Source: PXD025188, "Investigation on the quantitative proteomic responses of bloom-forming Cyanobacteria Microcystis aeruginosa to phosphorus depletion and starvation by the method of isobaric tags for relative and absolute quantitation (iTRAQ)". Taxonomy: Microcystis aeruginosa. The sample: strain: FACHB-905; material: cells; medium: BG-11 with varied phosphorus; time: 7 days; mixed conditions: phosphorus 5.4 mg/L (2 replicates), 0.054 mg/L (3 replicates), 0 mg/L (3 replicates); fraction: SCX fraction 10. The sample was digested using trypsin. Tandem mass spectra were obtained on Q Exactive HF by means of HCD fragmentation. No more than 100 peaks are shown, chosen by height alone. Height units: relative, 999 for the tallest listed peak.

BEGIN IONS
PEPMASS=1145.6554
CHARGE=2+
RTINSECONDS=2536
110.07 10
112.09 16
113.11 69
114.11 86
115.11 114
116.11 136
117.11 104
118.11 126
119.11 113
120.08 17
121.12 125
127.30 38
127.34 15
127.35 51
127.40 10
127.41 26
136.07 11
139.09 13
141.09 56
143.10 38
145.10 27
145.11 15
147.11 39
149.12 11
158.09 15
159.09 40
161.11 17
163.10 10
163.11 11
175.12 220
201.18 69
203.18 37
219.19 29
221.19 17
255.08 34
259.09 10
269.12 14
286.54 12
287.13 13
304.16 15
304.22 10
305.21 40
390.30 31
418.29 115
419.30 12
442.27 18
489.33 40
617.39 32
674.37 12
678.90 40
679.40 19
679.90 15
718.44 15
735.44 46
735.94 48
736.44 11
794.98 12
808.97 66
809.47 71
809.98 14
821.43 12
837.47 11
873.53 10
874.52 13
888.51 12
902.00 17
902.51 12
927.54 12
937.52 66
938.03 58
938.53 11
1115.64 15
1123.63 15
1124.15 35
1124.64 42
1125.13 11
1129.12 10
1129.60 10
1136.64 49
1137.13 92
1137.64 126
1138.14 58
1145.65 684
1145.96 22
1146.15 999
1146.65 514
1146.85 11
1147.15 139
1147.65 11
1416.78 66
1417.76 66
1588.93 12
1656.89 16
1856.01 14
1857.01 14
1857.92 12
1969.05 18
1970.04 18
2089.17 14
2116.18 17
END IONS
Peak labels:
m/z 175.12: y1 +R
m/z 304.16: y2 +E
m/z 674.37: y5 +WAI
m/z 821.43: y6 +F
m/z 1416.78: y12
m/z 837.47: y14(2+) +TR
m/z 418.29: b1 +[+304.2054]-L
m/z 489.33: b2 +A
m/z 617.39: b3 +Q
m/z 718.44: b4 +T
m/z 874.52: b5 +R
m/z 678.90: b10(2+)
m/z 735.44: b11(2+) +L
m/z 808.97: b12(2+) +F
m/z 902.00: b13(2+) +W
m/z 937.52: b14(2+) +A
m/z 2116.18: b16 +IE
m/z 158.09: y1-17
m/z 287.13: y2-17
m/z 1129.60: y9-18
m/z 1656.89: y14-17
m/z 1856.01: y16-17
m/z 390.30: a1
m/z 1136.64: parent-18(2+)
m/z 1137.13: parent-17(2+)
m/z 1145.65: parent(2+)
m/z 112.09: imm R-17
m/z 159.09: imm W
m/z 113.11: reporter
m/z 114.11: reporter
m/z 115.11: reporter
m/z 116.11: reporter
m/z 117.11: reporter
m/z 118.11: reporter
m/z 119.11: reporter
m/z 121.12: reporter
m/z 419.30: b1 13C
m/z 679.40: b10(2+) 13C
m/z 679.90: b10(2+) 13C2
m/z 735.94: b11(2+) 13C
m/z 736.44: b11(2+) 13C2
m/z 809.47: b12(2+) 13C
m/z 1137.64: parent-17(2+) 13C
m/z 1138.14: parent-17(2+) 13C2
m/z 1146.15: parent(2+) 13C
m/z 1146.65: parent(2+) 13C2
m/z 1147.15: parent(2+) 13C3
m/z 1857.01: y16-17 13C
First choice: [+304.2054]-LAQTRPTAVNLFWAIER
P(correct): 99%
Monoisotopic mass: 2289.2900 Da | Bond coverage: 12 of 16 | From protein: Methylthioribose-1-phosphate isomerase (mtnA, B0JPT8) | Location: 93-109 | Measured neutral mass: 2289.296 Da | Order not shown by the fragments: P6-N10